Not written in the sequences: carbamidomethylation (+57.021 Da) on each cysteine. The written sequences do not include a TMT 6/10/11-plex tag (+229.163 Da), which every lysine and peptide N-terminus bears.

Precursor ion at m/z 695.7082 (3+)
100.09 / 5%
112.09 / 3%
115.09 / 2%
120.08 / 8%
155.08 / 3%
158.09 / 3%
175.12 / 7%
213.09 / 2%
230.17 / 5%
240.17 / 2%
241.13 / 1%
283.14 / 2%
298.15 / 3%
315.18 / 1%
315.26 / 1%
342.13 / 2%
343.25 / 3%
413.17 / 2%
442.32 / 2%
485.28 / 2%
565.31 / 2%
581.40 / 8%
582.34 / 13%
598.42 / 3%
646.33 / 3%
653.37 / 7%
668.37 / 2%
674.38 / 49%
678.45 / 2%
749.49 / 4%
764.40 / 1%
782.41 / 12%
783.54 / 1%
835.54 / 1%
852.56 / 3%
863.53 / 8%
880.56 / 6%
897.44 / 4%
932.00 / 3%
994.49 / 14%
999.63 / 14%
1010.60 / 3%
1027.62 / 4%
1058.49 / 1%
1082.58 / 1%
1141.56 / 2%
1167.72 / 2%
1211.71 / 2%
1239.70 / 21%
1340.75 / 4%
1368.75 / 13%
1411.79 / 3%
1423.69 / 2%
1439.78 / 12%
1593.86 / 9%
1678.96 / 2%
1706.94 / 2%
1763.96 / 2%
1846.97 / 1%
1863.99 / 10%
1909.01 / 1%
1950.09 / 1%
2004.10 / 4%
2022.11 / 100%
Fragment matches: 674.38: p-64^3, 1239.70: b9, 994.49: y10-64, 999.63: a7, 1368.75: b10, 582.34: y6-64, 782.41: y8-64, 1439.78: b11, 1593.86: b13, 120.08: imm(F), 863.53: b6-17, 581.40: b3-17, 653.37: y7-64, 175.12: y1, 880.56: b6, 230.17: tag ion, 1340.75: a10, 1027.62: b7, 897.44: y9-64, 749.49: b5-17, 1411.79: a11, 852.56: a6, 343.25: b1, 158.09: y1-17, 646.33: y6, 1010.60: b7-17, 598.42: b3, 112.09: imm(R-17), 442.32: b2, 1423.69: y14-64, 678.45: b4-17, 342.13: internal-PDE, 1141.56: y11-64, 1763.96: b15, 283.14: internal-PAN, 413.17: internal-PDEA, 1706.94: b14, 485.28: y5-64, 1211.71: a9, 315.18: y3-64, 1058.49: y10, 315.26: a1
Hits:
1. LVRPANFPDEAPGIGM(ox)R | 0.99
PTMs: oxidation on M16
Formula: C89[13C]4H150N25[15N]O26S
Precursor mass error: -0.6 ppm
Explained intensity: 64%
Cleavages seen: 12 of 16
Neutral mass: 2084.103 Da

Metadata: Origin (species): Staphylococcus aureus. Recorded for this sample: tmt mix: ticagrelor doses and temperatures (2D thermal proteome profiling). Protein digestion was performed with trypsin. Which instrument? Q Exactive.